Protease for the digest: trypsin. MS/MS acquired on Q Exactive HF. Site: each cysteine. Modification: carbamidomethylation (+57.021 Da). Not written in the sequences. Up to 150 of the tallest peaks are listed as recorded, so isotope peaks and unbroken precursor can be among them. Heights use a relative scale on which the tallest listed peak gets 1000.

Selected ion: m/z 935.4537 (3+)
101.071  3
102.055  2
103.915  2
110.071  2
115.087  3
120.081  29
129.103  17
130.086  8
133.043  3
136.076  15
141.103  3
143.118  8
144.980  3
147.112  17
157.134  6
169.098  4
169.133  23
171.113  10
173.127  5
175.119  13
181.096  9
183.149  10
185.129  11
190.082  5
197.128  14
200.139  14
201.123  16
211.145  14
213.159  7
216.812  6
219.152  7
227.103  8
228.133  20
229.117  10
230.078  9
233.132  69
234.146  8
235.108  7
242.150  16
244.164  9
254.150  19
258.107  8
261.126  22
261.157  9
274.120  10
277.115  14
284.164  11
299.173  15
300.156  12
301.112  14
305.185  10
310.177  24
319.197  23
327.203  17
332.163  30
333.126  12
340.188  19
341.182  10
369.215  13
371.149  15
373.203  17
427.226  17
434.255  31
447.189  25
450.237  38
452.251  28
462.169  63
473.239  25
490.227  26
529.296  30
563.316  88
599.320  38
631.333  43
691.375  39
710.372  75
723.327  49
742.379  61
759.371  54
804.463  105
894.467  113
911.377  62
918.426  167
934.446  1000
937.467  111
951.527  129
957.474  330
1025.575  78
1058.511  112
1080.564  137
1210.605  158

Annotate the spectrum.
101.071 [immonium Q], 102.055 [immonium E], 120.081 [immonium F], 129.103 [y1-H2O], 130.086 [y1-NH3], 147.112 [y1], 197.128 [b2-CH4SO], 200.139 [y2-H2O], 201.123 [y2-NH3], 233.132 [a2], 261.126 [b2], 300.156 [IAD internal], 319.197 [y3], 332.163 [b3], 447.189 [b4], 450.237 [y4], 563.316 [y5], 691.375 [y6], 804.463 [y7], 918.426 [b8], 951.527 [y8], 1080.564 [y9]

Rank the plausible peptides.
M[+15.9949]IADIDKDGSGTIDFEEFLQLMTAK
Est. probability: 0.99
Other candidates: none

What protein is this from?
Caltractin (PPAR00522_LOCUS1276, A0A6U0TH50, Polytomella parva), residues 69 to 93 (shared; other genes: 1).